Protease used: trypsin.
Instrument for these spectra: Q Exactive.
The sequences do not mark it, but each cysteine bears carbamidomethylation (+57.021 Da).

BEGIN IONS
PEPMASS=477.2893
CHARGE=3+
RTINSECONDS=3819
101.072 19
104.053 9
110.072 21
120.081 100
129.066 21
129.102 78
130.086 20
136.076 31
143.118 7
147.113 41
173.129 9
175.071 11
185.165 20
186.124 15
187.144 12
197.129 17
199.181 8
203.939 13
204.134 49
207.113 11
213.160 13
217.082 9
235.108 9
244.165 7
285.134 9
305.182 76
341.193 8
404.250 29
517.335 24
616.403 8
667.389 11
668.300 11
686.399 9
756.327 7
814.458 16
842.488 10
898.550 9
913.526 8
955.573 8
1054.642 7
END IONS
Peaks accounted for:
a2	101.072
immonium F	120.081
b2	129.066
y1-H2O	129.102
y1-NH3	130.086
y1	147.113
int(VI-CO)	185.165
y2-H2O	186.124
int(PV)	197.129
y2	204.134
int(VI)	213.160
y3	305.182
int(SRP)	341.193
y4	404.250
y5	517.335
y6	616.403
b7	667.389
b8	814.458
b9	913.526
Possible sequences: {"AGVSRPVFVIVTGK": "high"}
Formula: C66H112N18O17
Theoretical neutral mass: 1428.8453 Da
Bonds covered: 8 of 13